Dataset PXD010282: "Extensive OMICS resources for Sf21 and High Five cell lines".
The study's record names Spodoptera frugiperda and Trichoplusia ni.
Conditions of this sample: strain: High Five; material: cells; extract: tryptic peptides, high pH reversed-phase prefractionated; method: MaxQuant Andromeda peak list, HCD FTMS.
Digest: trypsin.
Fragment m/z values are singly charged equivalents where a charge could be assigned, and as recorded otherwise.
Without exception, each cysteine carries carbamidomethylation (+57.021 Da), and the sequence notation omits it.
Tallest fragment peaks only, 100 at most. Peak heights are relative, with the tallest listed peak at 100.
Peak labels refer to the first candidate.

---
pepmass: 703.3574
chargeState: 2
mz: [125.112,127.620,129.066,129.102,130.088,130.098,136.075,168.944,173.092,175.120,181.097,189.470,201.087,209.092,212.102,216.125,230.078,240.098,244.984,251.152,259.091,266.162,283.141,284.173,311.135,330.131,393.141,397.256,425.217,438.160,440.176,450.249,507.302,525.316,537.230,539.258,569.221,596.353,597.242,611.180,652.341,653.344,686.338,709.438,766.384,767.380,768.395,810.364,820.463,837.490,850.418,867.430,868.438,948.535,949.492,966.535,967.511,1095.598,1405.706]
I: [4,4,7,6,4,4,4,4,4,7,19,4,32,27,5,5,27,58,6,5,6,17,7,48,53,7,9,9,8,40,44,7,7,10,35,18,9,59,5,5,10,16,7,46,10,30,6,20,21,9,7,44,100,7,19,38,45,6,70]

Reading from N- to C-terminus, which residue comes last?
The residue is lysine (K).

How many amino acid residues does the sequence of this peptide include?
Residue count: 12.

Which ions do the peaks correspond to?
y2 +HK (284.173), y3 +I (397.256), y4 +Q (525.316), y5 +A (596.353), y6 +L (709.438), y7 +Q (837.490), y8 +E (966.535), b2 +[-17.0265]-QQ (240.098), b3 +A (311.135), b4 +E (440.176), b5 +E (569.221), b7 +QL (810.364), y1-H2O (129.102), y1-NH3 (130.088), y2-H2O (266.162), y4-H2O (507.302), y7-NH3 (820.463), y8-H2O (948.535), a2 (212.102), a3 (283.141), p (1405.706), internal-AE-CO (173.092), internal-AE (201.087), internal-IH (251.152), internal-EE (259.091), internal-AEE (330.131), internal-AQIH (450.249)

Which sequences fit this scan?
* [-17.0265]-QQAEEQLAQIHK - confident, 99%

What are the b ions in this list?
b2, b3, b4, b5 and b7.

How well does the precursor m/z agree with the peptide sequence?
Theoretical m/z 703.3571; mass error +0.4 ppm.

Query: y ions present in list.
y2, y3, y4, y5, y6, y7 and y8.